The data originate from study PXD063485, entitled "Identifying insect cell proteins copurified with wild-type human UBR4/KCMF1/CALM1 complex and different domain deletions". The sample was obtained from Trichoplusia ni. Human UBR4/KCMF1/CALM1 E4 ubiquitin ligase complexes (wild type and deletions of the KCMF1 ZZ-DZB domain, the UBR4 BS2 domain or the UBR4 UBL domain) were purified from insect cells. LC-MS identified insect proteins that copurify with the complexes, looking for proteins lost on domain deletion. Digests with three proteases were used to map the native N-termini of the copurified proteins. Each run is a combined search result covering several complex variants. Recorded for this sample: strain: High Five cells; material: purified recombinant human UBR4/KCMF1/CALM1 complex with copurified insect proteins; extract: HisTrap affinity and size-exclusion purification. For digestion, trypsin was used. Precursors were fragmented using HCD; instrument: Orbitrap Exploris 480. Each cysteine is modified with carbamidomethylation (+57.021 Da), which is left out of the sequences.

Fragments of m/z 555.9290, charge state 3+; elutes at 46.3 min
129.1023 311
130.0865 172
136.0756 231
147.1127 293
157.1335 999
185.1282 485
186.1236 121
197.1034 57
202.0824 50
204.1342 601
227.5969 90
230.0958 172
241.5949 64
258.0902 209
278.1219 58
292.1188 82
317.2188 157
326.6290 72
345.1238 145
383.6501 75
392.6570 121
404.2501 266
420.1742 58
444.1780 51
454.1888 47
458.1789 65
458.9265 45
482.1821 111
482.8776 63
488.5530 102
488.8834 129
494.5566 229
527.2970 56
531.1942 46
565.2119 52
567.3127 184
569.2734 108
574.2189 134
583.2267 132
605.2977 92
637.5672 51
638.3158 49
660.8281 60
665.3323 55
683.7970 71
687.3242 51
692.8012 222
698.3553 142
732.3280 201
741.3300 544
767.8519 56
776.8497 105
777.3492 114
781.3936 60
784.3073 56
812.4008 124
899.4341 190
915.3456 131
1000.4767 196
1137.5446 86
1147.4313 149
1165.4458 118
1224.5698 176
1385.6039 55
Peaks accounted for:
y1-H2O: 129.1023
y1-NH3: 130.0865
imm Y: 136.0756
y1: 147.1127
a2: 157.1335
b2: 185.1282
y2-H2O: 186.1236
SN internal: 202.0824
y2: 204.1342
PC-CO internal: 230.0958
PC internal: 258.0902
y3: 317.2188
PCS internal: 345.1238
y4: 404.2501
PCSH internal: 482.1821
y13+++: 494.5566
y5: 567.3127
y10++: 569.2734
PCSHT internal: 583.2267
y12-H2O++: 683.7970
y12++: 692.8012
y6: 698.3553
y13-H2O++: 732.3280
y13++: 741.3300
y14-H2O++: 767.8519
y14++: 776.8497
y14++ iso1: 777.3492
y7: 812.4008
y8: 899.4341
y9: 1000.4767
y10: 1137.5446
y11: 1224.5698
Leading candidate: IAPCSHTSNMYSLGK [99%]
Modified residues: only the fixed ones
Theoretical neutral mass: 1664.7651 Da
Precursor error: +0.1 ppm
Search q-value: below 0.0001
Protein: Exportin-1 (LOC113497767, A0A7E5VYT2)
Taxon: Trichoplusia ni
Neutral mass: 1664.765 Da
Stretches of unproven order: none